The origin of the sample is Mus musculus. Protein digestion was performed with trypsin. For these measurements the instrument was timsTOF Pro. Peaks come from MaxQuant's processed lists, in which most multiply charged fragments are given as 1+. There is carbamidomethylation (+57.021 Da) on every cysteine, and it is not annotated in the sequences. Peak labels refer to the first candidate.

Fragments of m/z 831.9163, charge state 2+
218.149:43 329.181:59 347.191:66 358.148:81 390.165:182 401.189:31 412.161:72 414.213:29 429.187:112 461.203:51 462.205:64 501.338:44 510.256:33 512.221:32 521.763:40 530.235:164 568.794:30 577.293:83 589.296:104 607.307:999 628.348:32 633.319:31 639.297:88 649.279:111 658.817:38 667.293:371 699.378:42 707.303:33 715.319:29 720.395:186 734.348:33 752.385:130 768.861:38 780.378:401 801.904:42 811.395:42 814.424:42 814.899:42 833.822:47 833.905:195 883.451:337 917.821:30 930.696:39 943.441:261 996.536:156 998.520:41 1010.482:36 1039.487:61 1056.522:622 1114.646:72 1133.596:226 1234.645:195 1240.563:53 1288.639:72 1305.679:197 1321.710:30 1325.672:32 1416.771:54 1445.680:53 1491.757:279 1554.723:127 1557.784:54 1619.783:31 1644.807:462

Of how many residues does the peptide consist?
14 residues.

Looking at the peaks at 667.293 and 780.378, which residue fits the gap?
With a residue mass of 113.084, leucine or isoleucine (L/I) matches the gap of 113.085.

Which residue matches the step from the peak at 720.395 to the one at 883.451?
Delta = 163.056; match: tyrosine (Y) (residue mass 163.063).

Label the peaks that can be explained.
y(2) +AK at 218.149, y(3) +E at 347.191, y(4) +Y at 510.256, y(5) +P at 607.307, y(6) +I at 720.395, y(7) +Y at 883.451, y(8) +I at 996.536, y(9) +H at 1133.596, y(10) +T at 1234.645, y(11) +A at 1305.679, y(12) +W at 1491.757, b(3) +GNW at 358.148, b(4) +A at 429.187, b(5) +T at 530.235, b(6) +H at 667.293, b(7) +I at 780.378, b(8) +Y at 943.441, b(9) +I at 1056.522, b(10)^2+ +P at 577.293, b(11)^2+ +Y at 658.817, b(12) +E at 1445.680, y(3)-H2O at 329.181, y(5)-H2O at 589.296, b(4)-NH3 at 412.161, b(5)-H2O at 512.221, b(6)-H2O at 649.279, b(9)-NH3 at 1039.487, a(4) at 401.189, a(6) at 639.297, a(7) at 752.385, internal PYE at 390.165, internal HIY at 414.213, internal PYEA at 461.203

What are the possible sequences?
GNWATHIYIPYEAK
Match probability: 0.99